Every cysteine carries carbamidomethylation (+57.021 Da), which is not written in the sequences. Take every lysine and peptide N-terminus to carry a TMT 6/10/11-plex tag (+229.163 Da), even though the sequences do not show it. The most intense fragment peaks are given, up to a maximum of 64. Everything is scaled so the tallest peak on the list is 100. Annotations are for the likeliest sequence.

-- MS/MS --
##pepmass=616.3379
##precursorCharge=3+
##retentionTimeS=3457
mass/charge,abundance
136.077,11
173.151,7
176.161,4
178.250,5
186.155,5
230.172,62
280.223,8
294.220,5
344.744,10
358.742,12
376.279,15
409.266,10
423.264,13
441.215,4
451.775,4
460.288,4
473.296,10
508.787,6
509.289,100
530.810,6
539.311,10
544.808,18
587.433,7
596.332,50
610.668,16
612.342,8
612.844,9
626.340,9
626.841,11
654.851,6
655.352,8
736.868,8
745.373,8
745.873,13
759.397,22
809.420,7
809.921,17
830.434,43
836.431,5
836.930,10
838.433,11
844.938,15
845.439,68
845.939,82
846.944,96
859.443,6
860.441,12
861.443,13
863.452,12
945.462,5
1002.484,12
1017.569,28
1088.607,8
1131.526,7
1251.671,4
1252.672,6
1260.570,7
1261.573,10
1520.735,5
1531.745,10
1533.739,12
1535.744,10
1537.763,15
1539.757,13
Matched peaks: 376.279 y1 +K | 539.311 y2 +M[Dioxidation] | 596.332 y3 +G | 759.397 y4 +Y | 830.434 y5 +A | 945.462 y6 +D | 1002.484 y7 +G | 1131.526 y8 +E | 1260.570 y9 +E | 587.433 b1 +K | 294.220 b1 2+ | 358.742 b2 2+ +E | 423.264 b3 2+ +E | 451.775 b4 2+ +G | 1017.569 b5 +D | 509.289 b5 2+ | 1088.607 b6 +A | 544.808 b6 2+ | 1251.671 b7 +Y | 626.340 b7 2+ | 654.851 b8 2+ +G | 610.668 p-NH3 3+ | 136.077 imm. Y | 230.172 intact tag | 626.841 b7 2+ isotope | 655.352 b8 2+ isotope | 1252.672 b7 isotope | 1261.573 y9 isotope
Sequences that fit:
1) KEEGDAYGM[Dioxidation]K (confidence 90%)
Mods: dioxidation on M9 | Intensity explained: 48% | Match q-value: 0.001 | Taxon: Desulfitobacterium hafniense | Neutral mass: 1845.992 Da | Order not fixed by the main ion series: none

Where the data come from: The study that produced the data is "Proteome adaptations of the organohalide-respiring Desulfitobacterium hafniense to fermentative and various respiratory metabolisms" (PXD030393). Material from Desulfitobacterium hafniense DCB-2 was analysed. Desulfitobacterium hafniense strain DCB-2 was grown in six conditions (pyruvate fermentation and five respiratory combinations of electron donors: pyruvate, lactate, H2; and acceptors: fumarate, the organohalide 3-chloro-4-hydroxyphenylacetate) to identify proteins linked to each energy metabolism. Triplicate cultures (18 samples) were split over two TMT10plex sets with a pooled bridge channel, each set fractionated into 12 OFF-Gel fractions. Conditions of this sample: strain: DCB-2; material: cells; extract: OFF-Gel peptide fraction; fraction: 03. Digestion enzyme: trypsin. Instrument: Orbitrap Fusion Lumos (fragmentation by HCD).